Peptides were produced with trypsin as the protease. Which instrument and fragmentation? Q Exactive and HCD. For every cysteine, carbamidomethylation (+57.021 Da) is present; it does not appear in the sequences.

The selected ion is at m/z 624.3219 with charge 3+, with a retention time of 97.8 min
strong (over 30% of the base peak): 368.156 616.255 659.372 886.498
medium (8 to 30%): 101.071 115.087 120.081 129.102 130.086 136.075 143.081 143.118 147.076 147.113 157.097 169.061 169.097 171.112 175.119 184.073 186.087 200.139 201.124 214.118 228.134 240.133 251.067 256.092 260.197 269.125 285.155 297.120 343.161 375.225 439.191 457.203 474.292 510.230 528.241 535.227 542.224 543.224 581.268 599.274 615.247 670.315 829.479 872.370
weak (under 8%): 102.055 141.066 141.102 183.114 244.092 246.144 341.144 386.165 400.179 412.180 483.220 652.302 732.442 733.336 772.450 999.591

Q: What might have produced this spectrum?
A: EGGAAAAAASDIGGLGQVDLK - 0.99

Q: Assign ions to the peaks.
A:
* 101.071 = Q immonium
* 102.055 = a1
* 115.087 = int. AA-CO
* 129.102 = y1-H2O
* 130.086 = y1-NH3
* 143.081 = int. AA
* 143.118 = int. IG-CO
* 147.113 = y1
* 169.061 = b2-H2O
* 171.112 = int. IG
* 186.087 = int. GQ
* 200.139 = int. QV-CO
* 214.118 = int. AAA
* 228.134 = int. QV
* 244.092 = b3
* 260.197 = y2
* 285.155 = int. GQV
* 297.120 = b4-H2O
* 343.161 = int. QVD
* 368.156 = b5-H2O
* 375.225 = y3
* 386.165 = b5
* 439.191 = b6-H2O
* 457.203 = b6
* 474.292 = y4
* 510.230 = b7-H2O
* 528.241 = b7
* 581.268 = b8-H2O
* 599.274 = b8
* 652.302 = b9-H2O
* 659.372 = y6
* 670.315 = b9
* 772.450 = y7
* 829.479 = y8
* 872.370 = b11
* 886.498 = y9
* 999.591 = y10

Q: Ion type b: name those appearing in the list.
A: b3, b5, b6, b7, b8, b9 and b11.